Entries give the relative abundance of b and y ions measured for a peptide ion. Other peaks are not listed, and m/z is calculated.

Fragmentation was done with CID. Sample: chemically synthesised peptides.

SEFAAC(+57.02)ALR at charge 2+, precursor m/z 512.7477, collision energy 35
175.119 = 9 <y1>;
217.082 = 40 <b2>;
288.203 = 13 <y2>;
295.658 = 1 <y5 2+>;
331.176 = 1 <y6 2+>;
359.240 = 11 <y3>;
364.150 = 27 <b3>;
404.710 = 51 <y7 2+>;
435.187 = 29 <b4>;
469.232 = 2 <y8 2+>;
506.225 = 9 <b5>;
519.271 = 34 <y4>;
590.308 = 50 <y5>;
661.345 = 53 <y6>;
666.255 = 8 <b6>;
737.292 = 8 <b7>;
808.413 = 100 <y7>;
850.376 = 17 <b8>;
937.456 = 1 <y8>

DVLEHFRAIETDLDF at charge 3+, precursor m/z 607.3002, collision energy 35
215.103 = 1 <b2>;
281.113 = 4 <y2>;
328.187 = 1 <b3>;
371.182 = 1 <b6 2+>;
394.197 = 1 <y3>;
449.233 = 1 <b7 2+>;
457.229 = 1 <b4>;
484.751 = 1 <b8 2+>;
509.224 = 1 <y4>;
540.272 = 1 <y9 2+>;
541.293 = 2 <b9 2+>;
594.288 = 1 <b5>;
656.338 = 1 <b11 2+>;
682.336 = 1 <y11 2+>;
713.852 = 9 <b12 2+>;
739.314 = 1 <y6>;
741.357 = 1 <b6>;
770.394 = 15 <b13 2+>;
803.399 = 1 <y13 2+>;
827.907 = 100 <b14 2+>;
852.399 = 1 <y7>;
897.458 = 1 <b7>;
923.436 = 1 <y8>;
968.495 = 1 <b8>;
1079.537 = 1 <y9>;
1081.579 = 1 <b9>;
1210.621 = 1 <b10>;
1226.605 = 1 <y10>;
1311.669 = 1 <b11>

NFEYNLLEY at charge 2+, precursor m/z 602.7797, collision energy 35
182.081 = 21 <y1>;
262.119 = 2 <b2>;
311.124 = 3 <y2>;
391.161 = 2 <b3>;
424.208 = 2 <y3>;
537.292 = 5 <y4>;
554.225 = 3 <b4>;
651.335 = 1 <y5>;
668.267 = 4 <b5>;
781.352 = 5 <b6>;
894.436 = 4 <b7>;
943.441 = 2 <y7>;
1023.478 = 100 <b8>;
1090.509 = 1 <y8>

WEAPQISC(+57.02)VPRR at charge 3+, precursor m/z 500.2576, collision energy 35
166.114 = 1 <y2 2+>;
175.119 = 3 <y1>;
214.640 = 1 <y3 2+>;
264.174 = 1 <y4 2+>;
316.129 = 17 <b2>;
331.220 = 2 <y2>;
344.190 = 2 <y5 2+>;
387.166 = 15 <b3>;
387.706 = 5 <y6 2+>;
428.273 = 3 <y3>;
444.248 = 5 <y7 2+>;
484.219 = 2 <b4>;
508.277 = 1 <y8 2+>;
556.803 = 39 <y9 2+>;
592.322 = 100 <y10 2+>;
612.278 = 3 <b5>;
656.843 = 33 <y11 2+>;
662.827 = 2 <b11 2+>;
687.372 = 1 <y5>;
725.362 = 1 <b6>;
774.404 = 1 <y6>;
812.394 = 1 <b7>;
887.488 = 1 <y7>

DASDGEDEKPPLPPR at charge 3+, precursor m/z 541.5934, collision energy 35
175.119 = 1 <y1>;
185.116 = 1 <y3 2+>;
187.071 = 7 <b2>;
272.172 = 1 <y2>;
274.103 = 2 <b3>;
290.184 = 2 <y5 2+>;
338.711 = 33 <y6 2+>;
369.224 = 9 <y3>;
389.130 = 3 <b4>;
402.758 = 5 <y7 2+>;
446.152 = 1 <b5>;
467.279 = 7 <y8 2+>;
482.309 = 1 <y4>;
522.709 = 8 <b10 2+>;
524.793 = 10 <y9 2+>;
571.236 = 1 <b11 2+>;
575.194 = 1 <b6>;
579.361 = 8 <y5>;
589.314 = 4 <y10 2+>;
617.825 = 16 <y11 2+>;
627.778 = 3 <b12 2+>;
675.338 = 23 <y12 2+>;
676.304 = 6 <b13 2+>;
676.414 = 6 <y6>;
690.221 = 1 <b7>;
718.854 = 100 <y13 2+>;
724.831 = 1 <b14 2+>;
754.373 = 1 <y14 2+>;
804.509 = 1 <y7>;
819.264 = 3 <b8>;
933.552 = 1 <y8>;
947.359 = 8 <b9>;
1044.412 = 1 <b10>;
1254.548 = 1 <b12>

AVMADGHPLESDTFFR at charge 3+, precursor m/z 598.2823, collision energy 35
171.113 = 3 <b2>;
175.119 = 1 <y1>;
235.132 = 1 <y3 2+>;
285.655 = 1 <y4 2+>;
302.153 = 6 <b3>;
322.187 = 1 <y2>;
341.652 = 1 <b7 2+>;
343.169 = 1 <y5 2+>;
373.190 = 4 <b4>;
386.685 = 1 <y6 2+>;
390.179 = 1 <b8 2+>;
446.721 = 1 <b9 2+>;
451.206 = 1 <y7 2+>;
469.256 = 3 <y3>;
488.217 = 3 <b5>;
507.748 = 1 <y8 2+>;
511.242 = 2 <b10 2+>;
545.239 = 1 <b6>;
554.758 = 4 <b11 2+>;
556.275 = 5 <y9 2+>;
570.303 = 7 <y4>;
612.272 = 2 <b12 2+>;
624.804 = 1 <y10 2+>;
653.315 = 15 <y11 2+>;
662.796 = 4 <b13 2+>;
682.298 = 1 <b7>;
685.330 = 2 <y5>;
710.828 = 41 <y12 2+>;
736.330 = 1 <b14 2+>;
746.347 = 100 <y13 2+>;
772.362 = 3 <y6>;
809.864 = 1 <b15 2+>;
861.401 = 2 <y15 2+>;
892.435 = 1 <b9>;
901.405 = 1 <y7>;
1014.489 = 1 <y8>;
1021.477 = 1 <b10>;
1108.509 = 1 <b11>;
1111.542 = 1 <y9>;
1223.536 = 1 <b12>;
1305.622 = 1 <y11>